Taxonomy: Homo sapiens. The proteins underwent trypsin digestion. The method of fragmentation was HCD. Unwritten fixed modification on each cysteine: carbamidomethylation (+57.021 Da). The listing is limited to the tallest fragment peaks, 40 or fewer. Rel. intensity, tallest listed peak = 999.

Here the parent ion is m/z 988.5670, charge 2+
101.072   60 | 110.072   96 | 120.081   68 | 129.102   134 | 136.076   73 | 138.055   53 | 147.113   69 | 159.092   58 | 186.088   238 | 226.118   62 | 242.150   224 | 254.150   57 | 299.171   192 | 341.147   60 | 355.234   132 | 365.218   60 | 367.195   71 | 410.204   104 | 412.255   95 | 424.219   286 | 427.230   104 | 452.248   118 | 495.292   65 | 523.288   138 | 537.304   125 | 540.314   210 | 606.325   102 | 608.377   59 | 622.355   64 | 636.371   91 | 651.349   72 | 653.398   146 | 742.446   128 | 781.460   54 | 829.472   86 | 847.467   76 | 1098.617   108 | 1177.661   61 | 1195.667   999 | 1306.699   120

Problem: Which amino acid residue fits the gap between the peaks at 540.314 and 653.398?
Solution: The residue mass of leucine or isoleucine (L/I) is 113.084, which matches the gap of 113.084.

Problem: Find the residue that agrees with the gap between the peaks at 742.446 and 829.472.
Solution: For a gap of 87.026, the match is serine (S), with residue mass 87.032.

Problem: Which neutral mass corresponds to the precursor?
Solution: Mass (neutral) 1975.119 Da, computed as (m/z − 1.00728) × 2.

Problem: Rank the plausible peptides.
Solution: {"GQIQLLQPPATSPLLQGSK": "99%"}

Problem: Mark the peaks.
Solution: y12 1195.667; b2 186.088; internal QI 242.150; b5 540.314; b3 299.171; b6 653.398; b5-NH3 523.288; y1-H2O 129.102; internal IQL 355.234; y7 742.446; y13-NH3 1306.699; y11 1098.617; b4 427.230; b4-NH3 410.204; internal LLQG 412.255; b6-NH3 636.371; y8 829.472; internal PPAT 367.195; y1 147.113; internal QP 226.118; y12-H2O 1177.661; immonium Q 101.072; b7 781.460

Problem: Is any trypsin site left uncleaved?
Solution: No missed sites.